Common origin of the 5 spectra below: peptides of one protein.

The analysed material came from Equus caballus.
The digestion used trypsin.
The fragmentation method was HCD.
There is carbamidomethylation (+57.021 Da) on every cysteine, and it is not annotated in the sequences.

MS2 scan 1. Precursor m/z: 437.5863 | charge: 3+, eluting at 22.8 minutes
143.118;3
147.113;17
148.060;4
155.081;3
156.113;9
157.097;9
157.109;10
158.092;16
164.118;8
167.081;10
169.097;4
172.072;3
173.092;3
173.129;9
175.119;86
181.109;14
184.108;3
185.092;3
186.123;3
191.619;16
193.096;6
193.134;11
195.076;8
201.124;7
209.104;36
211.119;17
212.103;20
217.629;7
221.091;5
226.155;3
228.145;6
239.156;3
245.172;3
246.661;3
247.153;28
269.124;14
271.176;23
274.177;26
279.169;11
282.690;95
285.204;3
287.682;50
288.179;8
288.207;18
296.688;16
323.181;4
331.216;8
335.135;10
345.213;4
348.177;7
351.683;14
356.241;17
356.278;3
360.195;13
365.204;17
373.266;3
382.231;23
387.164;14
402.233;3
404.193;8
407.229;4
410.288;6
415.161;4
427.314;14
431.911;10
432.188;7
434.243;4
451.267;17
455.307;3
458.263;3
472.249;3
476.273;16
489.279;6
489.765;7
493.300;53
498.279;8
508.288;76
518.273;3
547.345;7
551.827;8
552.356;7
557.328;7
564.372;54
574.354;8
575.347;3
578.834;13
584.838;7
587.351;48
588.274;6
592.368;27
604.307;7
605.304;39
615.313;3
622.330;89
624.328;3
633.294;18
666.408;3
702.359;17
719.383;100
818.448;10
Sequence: HARKVPNGYLR, probability 99%
Matched peaks:
m/z 719.383: y6
m/z 622.330: y5
m/z 175.119: y1
m/z 508.288: y4
m/z 564.372: a5
m/z 493.300: b4
m/z 287.682: b5-H2O 2+
m/z 587.351: y10 2+
m/z 605.304: y5-NH3
m/z 209.104: b2
m/z 247.153: b4 2+
m/z 592.368: b5
m/z 271.176: y2-NH3
m/z 212.103: int PN
m/z 702.359: y6-NH3
m/z 356.241: int ARK
m/z 365.204: b3
m/z 451.267: y3
m/z 476.273: b4-NH3
m/z 158.092: y1-NH3
m/z 296.688: b5 2+
m/z 269.124: int PNG
m/z 351.683: y6-NH3 2+
m/z 181.109: a2
m/z 360.195: y6 2+
m/z 578.834: y10-NH3 2+
m/z 157.109: y1-H2O
m/z 818.448: y7
m/z 335.135: int NGY
m/z 431.911: precursor-NH3 3+
m/z 551.827: y9 2+
m/z 574.354: b5-H2O
m/z 348.177: b3-NH3
m/z 432.188: int PNGY
m/z 228.145: int AR
m/z 193.096: int GY-CO
m/z 221.091: int GY
m/z 345.213: b6 2+
m/z 434.243: y3-NH3
m/z 575.347: b5-NH3
m/z 402.233: b7 2+
m/z 285.204: int RK
m/z 184.108: int PN-CO
m/z 172.072: int NG
m/z 455.307: int ARKV

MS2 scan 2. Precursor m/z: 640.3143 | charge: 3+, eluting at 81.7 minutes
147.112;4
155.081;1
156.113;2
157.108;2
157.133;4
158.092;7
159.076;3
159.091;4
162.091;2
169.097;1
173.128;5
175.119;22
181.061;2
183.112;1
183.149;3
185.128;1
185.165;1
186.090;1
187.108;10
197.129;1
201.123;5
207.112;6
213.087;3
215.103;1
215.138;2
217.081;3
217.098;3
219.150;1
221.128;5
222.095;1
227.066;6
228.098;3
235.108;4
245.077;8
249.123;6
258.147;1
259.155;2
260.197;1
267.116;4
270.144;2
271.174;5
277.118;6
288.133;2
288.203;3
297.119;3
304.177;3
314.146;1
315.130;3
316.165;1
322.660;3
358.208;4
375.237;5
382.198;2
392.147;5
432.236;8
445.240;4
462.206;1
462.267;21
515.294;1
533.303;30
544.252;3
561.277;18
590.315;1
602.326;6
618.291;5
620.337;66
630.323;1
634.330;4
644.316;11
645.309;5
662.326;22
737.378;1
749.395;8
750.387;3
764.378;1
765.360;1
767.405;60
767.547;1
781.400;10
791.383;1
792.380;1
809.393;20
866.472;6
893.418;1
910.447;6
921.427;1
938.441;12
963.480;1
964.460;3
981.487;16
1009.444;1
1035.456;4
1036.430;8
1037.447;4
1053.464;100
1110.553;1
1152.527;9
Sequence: RFQETFEDVFSASSLR, probability 99%
Matched peaks:
m/z 1053.464: b8
m/z 620.337: y6
m/z 767.405: y7
m/z 533.303: y5
m/z 662.326: b5
m/z 175.119: y1
m/z 462.267: y4
m/z 809.393: b6
m/z 561.277: b4
m/z 938.441: b7
m/z 644.316: b5-H2O
m/z 187.108: int DV-CO
m/z 781.400: a6
m/z 1152.527: b9
m/z 432.236: b3
m/z 1036.430: b8-NH3
m/z 749.395: y7-H2O
m/z 245.077: int ED
m/z 158.092: y1-NH3
m/z 227.066: int ED-H2O
m/z 910.447: a7
m/z 207.112: int FS-CO
m/z 277.118: int FE
m/z 602.326: y6-H2O
m/z 866.472: y8
m/z 249.123: int TF
m/z 173.128: int SL-CO
m/z 201.123: int SL
m/z 375.237: y3
m/z 271.174: y2-NH3
m/z 392.147: int FED
m/z 221.128: int TF-CO
m/z 634.330: a5
m/z 235.108: int FS
m/z 358.208: y3-NH3
m/z 1035.456: b8-H2O
m/z 445.240: y4-NH3
m/z 217.098: int FS-H2O
m/z 288.203: y2
m/z 304.177: b2
m/z 322.660: b5-H2O 2+
m/z 159.076: int SA
m/z 544.252: b4-NH3
m/z 217.081: int ED-CO
m/z 157.108: y1-H2O
m/z 1110.553: y10
m/z 515.294: y5-H2O
m/z 963.480: y9-H2O
m/z 258.147: y5-H2O 2+
m/z 215.103: int DV
m/z 183.112: int SL-H2O
m/z 791.383: b6-H2O

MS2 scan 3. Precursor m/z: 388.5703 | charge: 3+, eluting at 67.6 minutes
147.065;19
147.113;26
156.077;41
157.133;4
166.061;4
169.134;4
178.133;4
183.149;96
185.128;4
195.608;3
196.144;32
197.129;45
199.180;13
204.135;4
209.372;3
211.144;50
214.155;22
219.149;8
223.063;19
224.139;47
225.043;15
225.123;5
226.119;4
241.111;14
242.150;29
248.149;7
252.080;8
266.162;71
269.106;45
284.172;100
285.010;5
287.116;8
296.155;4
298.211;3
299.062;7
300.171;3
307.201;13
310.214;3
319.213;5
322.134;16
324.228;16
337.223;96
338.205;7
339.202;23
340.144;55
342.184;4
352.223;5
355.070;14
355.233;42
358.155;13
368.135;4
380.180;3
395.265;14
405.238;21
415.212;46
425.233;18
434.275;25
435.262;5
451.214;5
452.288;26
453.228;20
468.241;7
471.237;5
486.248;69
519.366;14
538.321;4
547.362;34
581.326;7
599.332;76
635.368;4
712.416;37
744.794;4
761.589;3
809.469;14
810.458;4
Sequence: QLLPLLAMHK, probability 99%
Matched peaks:
m/z 284.172: y2
m/z 183.149: int LP-CO
m/z 337.223: b3-H2O
m/z 599.332: y5
m/z 266.162: y2-H2O
m/z 486.248: y4
m/z 340.144: int AMH
m/z 211.144: int LP
m/z 224.139: b2-H2O
m/z 415.212: y3
m/z 269.106: int MH
m/z 355.233: b3
m/z 712.416: y6
m/z 547.362: b5-H2O
m/z 242.150: b2
m/z 452.288: b4
m/z 147.113: y1
m/z 434.275: b4-H2O
m/z 214.155: a2
m/z 405.238: y7 2+
m/z 453.228: int LAMH
m/z 324.228: int LLP
m/z 241.111: int MH-CO
m/z 809.469: y7
m/z 395.265: int PLLA
m/z 468.241: y4-H2O
m/z 338.205: b3-NH3
m/z 435.262: b4-NH3
m/z 225.123: b2-NH3
m/z 185.128: int LA
m/z 157.133: int LA-CO
m/z 300.171: y5 2+
m/z 298.211: int LLA

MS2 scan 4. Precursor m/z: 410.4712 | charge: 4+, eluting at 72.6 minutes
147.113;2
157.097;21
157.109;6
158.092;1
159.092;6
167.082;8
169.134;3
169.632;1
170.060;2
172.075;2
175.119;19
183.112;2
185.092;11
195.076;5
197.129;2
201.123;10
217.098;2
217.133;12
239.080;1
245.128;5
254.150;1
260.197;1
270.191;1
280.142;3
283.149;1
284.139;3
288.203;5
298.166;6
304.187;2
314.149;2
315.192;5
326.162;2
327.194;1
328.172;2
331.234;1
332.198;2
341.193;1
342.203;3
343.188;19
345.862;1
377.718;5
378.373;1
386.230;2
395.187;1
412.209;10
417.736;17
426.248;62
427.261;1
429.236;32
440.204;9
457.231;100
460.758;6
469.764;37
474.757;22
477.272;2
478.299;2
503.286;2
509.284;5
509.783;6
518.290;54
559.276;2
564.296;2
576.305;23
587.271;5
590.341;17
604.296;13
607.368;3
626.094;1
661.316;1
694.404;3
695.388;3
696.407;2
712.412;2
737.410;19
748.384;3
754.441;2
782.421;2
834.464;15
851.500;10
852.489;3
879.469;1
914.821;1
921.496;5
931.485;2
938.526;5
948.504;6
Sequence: RWNFPSPFYRLR, probability 99%
Matched peaks:
m/z 457.231: b3
m/z 426.248: y6 2+
m/z 518.290: y8 2+
m/z 469.764: y7 2+
m/z 429.236: a3
m/z 576.305: a4
m/z 157.097: int PS-CO
m/z 343.188: b2
m/z 737.410: y5-NH3
m/z 175.119: y1
m/z 590.341: y4-NH3
m/z 417.736: y6-NH3 2+
m/z 834.464: y6-NH3
m/z 604.296: b4
m/z 217.133: int FP-CO
m/z 185.092: int PS
m/z 440.204: b3-NH3
m/z 167.082: int PS-H2O
m/z 509.783: y8-H2O 2+ isotope
m/z 157.109: y1-H2O
m/z 159.092: immonium W
m/z 460.758: y7-H2O 2+
m/z 315.192: a2
m/z 245.128: int FP
m/z 921.496: y7-NH3
m/z 288.203: y2
m/z 509.284: y8-H2O 2+
m/z 587.271: b4-NH3
m/z 377.718: y5 2+
m/z 938.526: y7
m/z 607.368: y4
m/z 326.162: b2-NH3
m/z 754.441: y5
m/z 564.296: int PFYR
m/z 304.187: y4 2+
m/z 158.092: y1-NH3
m/z 270.191: y2-H2O
m/z 345.862: y8 3+

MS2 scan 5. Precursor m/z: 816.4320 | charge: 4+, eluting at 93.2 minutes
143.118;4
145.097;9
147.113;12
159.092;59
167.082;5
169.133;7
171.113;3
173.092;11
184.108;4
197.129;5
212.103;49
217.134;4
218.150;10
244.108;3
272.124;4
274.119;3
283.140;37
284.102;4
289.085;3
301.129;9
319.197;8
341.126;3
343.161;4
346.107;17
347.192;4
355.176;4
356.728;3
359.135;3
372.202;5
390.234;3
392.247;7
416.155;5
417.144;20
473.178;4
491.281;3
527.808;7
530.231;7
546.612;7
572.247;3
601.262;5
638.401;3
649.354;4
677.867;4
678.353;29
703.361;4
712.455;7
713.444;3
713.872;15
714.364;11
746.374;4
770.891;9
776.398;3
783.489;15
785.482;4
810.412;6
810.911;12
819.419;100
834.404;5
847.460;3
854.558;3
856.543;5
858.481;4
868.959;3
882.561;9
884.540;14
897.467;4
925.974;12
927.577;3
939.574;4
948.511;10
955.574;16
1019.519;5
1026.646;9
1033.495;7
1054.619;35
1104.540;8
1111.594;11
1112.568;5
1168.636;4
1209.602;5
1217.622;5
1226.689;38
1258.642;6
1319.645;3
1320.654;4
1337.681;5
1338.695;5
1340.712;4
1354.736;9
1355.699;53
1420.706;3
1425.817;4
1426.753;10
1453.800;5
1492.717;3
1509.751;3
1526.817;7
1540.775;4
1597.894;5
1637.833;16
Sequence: ATPVLRFVAVGDWGGVPNAPFYTARETATAK, probability 99%
Matched peaks:
m/z 819.419: y15 2+
m/z 159.092: immonium W
m/z 1355.699: y12
m/z 212.103: int PN
m/z 1226.689: b12
m/z 283.140: int PNA
m/z 678.353: y12 2+
m/z 1637.833: y15
m/z 955.574: b9
m/z 713.872: y13 2+
m/z 884.540: b8
m/z 147.113: y1
m/z 810.911: y15-NH3 2+
m/z 925.974: y18 2+
m/z 173.092: b2
m/z 948.511: y9
m/z 218.150: y2
m/z 145.097: a2
m/z 301.129: int WGG
m/z 770.891: y14 2+
m/z 319.197: y3
m/z 712.455: int PVLRFV
m/z 546.612: y15 3+
m/z 1526.817: b15
m/z 169.133: int PV-CO
m/z 1258.642: y11
m/z 810.412: y15-H2O 2+
m/z 1338.695: y12-H2O isotope
m/z 197.129: int PV
m/z 416.155: int GDWG
m/z 1337.681: y12-H2O
m/z 856.543: a8
m/z 897.467: y17 2+
m/z 184.108: int PN-CO
m/z 343.161: int AVGD
m/z 1540.775: y14
m/z 143.118: int VA-CO
m/z 272.124: int VGD
m/z 847.460: y8
m/z 171.113: int VA
m/z 868.959: y16 2+
m/z 244.108: int WG
m/z 390.234: y4
m/z 927.577: a9
m/z 638.401: b6
m/z 491.281: y5
m/z 359.135: int GDW

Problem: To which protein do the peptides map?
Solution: Tartrate-resistant acid phosphatase type 5 (ACP5, F6WFF6).

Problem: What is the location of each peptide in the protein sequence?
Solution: ATPVLRFVAVGDWGGVPNAPFYTARETATAK (22-52), RFQETFEDVFSASSLR (85-100), RWNFPSPFYRLR (129-140), QLLPLLAMHK (223-232), HARKVPNGYLR (270-280).

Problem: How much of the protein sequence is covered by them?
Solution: The peptides include 80 of the 335 residues of the protein (24%).